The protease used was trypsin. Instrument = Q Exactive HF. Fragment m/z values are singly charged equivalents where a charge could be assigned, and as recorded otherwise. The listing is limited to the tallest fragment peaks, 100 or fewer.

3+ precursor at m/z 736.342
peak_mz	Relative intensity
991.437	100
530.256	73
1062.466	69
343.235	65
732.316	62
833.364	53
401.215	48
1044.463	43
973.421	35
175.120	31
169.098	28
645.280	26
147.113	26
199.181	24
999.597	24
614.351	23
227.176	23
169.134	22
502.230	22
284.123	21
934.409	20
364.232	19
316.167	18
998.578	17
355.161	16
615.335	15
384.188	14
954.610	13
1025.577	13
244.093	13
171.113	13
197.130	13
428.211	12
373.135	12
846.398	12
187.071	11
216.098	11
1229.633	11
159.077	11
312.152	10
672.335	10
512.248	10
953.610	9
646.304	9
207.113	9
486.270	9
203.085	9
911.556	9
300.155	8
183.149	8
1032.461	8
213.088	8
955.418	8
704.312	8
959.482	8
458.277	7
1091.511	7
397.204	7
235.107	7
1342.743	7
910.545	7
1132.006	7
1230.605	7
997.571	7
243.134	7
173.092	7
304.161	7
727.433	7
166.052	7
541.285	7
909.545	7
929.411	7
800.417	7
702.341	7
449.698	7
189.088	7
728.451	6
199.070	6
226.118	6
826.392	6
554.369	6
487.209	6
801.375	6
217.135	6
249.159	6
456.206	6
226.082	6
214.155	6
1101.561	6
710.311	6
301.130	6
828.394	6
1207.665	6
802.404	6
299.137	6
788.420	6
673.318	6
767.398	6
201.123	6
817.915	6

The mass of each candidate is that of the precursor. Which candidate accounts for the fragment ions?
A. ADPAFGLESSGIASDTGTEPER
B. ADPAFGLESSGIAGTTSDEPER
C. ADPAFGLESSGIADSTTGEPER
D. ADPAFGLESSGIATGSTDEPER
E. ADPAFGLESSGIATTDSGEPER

Chosen: B (ADPAFGLESSGIAGTTSDEPER).

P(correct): 0.99
Assignments:
y9: 991.437
y4: 530.256
y10: 1062.466
y6: 732.316
y7: 833.364
y3: 401.215
y10-H2O: 1044.463
y9-H2O: 973.421
y1: 175.120
int PA: 169.098
y5: 645.280
b5: 502.230
b3: 284.123
y8: 934.409
int PAF: 316.167
b4: 355.161
y3-NH3: 384.188
int GL: 171.113
b2: 187.071
a2: 159.077
b7: 672.335
y4-H2O: 512.248
int PAFGL: 486.270
int GLE: 300.155
b11: 1032.461
int DP: 213.088
int LE: 243.134
y2: 304.161
int TS: 189.088
y9-H2O++: 487.209
b8: 801.375